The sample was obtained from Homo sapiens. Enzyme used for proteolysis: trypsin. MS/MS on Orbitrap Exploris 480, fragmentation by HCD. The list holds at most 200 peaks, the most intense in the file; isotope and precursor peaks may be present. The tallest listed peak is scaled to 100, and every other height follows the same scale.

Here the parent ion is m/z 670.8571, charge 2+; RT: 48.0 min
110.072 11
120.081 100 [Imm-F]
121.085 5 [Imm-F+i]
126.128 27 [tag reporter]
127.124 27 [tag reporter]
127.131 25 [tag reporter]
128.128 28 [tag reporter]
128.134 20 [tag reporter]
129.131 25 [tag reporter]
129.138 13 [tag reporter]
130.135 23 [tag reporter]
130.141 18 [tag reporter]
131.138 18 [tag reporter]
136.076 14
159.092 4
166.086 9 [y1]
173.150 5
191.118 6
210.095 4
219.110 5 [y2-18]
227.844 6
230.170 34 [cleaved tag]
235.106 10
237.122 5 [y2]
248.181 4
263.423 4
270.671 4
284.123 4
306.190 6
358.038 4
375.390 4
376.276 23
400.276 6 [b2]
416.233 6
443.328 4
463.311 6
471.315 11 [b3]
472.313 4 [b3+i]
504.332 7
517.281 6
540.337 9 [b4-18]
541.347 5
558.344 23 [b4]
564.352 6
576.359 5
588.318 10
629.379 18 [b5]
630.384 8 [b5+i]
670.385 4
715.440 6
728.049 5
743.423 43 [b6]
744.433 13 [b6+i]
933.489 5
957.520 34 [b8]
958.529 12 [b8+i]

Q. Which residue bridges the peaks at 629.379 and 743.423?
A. Difference 114.044, in line with asparagine (N) (residue mass 114.043).

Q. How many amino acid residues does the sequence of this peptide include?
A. Length: 11 residues.

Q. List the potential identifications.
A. (+229.16)-GLASANVDFAF 0.99

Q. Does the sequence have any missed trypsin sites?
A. No missed sites.

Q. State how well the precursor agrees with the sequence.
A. By calculation the m/z is 670.8560, which means an error of +1.6 ppm.

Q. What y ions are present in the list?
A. y1 and y2.

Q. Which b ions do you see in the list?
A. b2, b3, b4, b5, b6 and b8.